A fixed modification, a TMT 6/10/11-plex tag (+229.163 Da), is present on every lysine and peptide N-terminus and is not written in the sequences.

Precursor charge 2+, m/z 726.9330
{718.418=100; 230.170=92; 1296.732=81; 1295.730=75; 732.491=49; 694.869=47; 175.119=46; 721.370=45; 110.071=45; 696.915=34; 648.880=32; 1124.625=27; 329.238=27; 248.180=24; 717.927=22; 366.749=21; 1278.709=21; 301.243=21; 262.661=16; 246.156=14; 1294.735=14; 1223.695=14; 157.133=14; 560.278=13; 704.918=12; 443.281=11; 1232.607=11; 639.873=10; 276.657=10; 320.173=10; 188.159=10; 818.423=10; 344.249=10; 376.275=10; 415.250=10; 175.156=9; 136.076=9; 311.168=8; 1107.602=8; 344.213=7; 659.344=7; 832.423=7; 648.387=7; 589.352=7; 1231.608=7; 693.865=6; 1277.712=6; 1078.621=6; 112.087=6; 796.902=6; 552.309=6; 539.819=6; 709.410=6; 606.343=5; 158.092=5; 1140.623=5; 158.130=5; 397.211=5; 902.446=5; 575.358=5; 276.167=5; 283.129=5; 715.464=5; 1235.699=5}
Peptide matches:
#1 VNYDKVTR (prob. 99%)
Modified residues: only the fixed ones | Theoretical neutral mass: 1451.8502 Da | Mass error: +0.9 ppm | Explained intensity: 45% | Bond coverage: 7 of 7 | Protein: S-adenosylmethionine synthase (MAT, Q9GN14) | Species: Plasmodium falciparum | Precursor neutral mass: 1451.851 Da | Stretches of unproven order: none
Fragment annotation:
175.119	y1
276.167	y2
732.491	y4
366.749	y4++
1124.625	y7
329.238	b1
443.281	b2
606.343	b3
721.370	b4
1078.621	b5
539.819	b5++
589.352	b6++
639.873	b7++
158.092	y1-NH3
715.464	y4-NH3
1107.602	y7-NH3
301.243	a1
717.927	prec-H2O++
718.418	prec-NH3++
112.087	imm. R-NH3
136.076	imm. Y
230.170	whole tag

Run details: The sample material stems from Plasmodium falciparum. The study characterises the rhoptry protein ARO and its interacting protein AIP in Plasmodium falciparum and their role in red blood cell invasion. Proximity biotinylation (DiQ-BioID) was used: parasites expressing PfAIP-2xFKBP-GFP and a mCherry-FRB-BirA* ligase were split into rapalog-treated and untreated cultures, biotinylated proteins were enriched and compared by TMT labelling. Sample conditions: material: schizont-infected erythrocytes; genotype: PfAIP-2xFKBP-GFP with mCherry-FRB-BirA* ligase; extract: streptavidin enrichment of biotinylated proteins; method: TMT labelling, nanoLC-MS/MS Q Exactive Plus, positive DDA; mixed samples: rapalog-treated and untreated. Enzyme: trypsin.